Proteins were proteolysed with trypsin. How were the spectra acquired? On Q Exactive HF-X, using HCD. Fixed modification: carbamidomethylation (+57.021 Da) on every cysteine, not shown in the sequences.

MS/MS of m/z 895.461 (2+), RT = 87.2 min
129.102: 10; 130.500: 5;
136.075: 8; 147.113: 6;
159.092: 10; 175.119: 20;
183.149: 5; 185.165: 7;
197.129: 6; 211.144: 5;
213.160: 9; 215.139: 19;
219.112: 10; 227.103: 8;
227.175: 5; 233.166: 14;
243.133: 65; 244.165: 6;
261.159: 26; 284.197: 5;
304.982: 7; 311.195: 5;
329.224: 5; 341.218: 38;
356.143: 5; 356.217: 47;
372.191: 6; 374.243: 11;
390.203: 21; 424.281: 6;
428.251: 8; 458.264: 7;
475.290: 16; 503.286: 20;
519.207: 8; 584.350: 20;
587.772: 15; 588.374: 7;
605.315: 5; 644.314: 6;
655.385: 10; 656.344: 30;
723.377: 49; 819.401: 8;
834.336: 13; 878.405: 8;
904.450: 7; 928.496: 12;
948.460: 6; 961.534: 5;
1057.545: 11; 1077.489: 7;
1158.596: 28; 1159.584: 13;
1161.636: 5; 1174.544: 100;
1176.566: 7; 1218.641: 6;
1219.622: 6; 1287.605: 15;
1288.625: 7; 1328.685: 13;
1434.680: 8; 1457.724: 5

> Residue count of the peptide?
Number of residues: 15.

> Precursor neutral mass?
The value is 1788.907 Da, the product of (m/z − 1.00728) and 2.

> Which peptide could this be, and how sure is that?
LELFLPEEYPMSPPK 99%

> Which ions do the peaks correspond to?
{"147.113": "y1+", "244.165": "y2+", "341.218": "y3+", "428.251": "y4+", "656.344": "y6+", "819.401": "y7+", "948.460": "y8+", "1077.489": "y9+", "1174.544": "y10+", "587.772": "y10++", "1287.605": "y11+", "644.314": "y11++", "1434.680": "y12+", "243.133": "b2+", "356.217": "b3+", "503.286": "b4+", "129.102": "y1-H2O+", "215.139": "a2+", "475.290": "a4+", "183.149": "int. LP-CO", "211.144": "int. LP", "227.103": "int. PE", "233.166": "int. LF-CO", "261.159": "int. LF", "356.143": "int. PEE", "372.191": "int. ELF-H2O", "374.243": "int. LFL", "390.203": "int. ELF", "519.207": "int. PEEY", "136.075": "immonium Y"}

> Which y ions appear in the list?
y1, y2, y3, y4, y6, y7, y8, y9, y10, y11 and y12.

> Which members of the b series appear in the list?
b2, b3 and b4.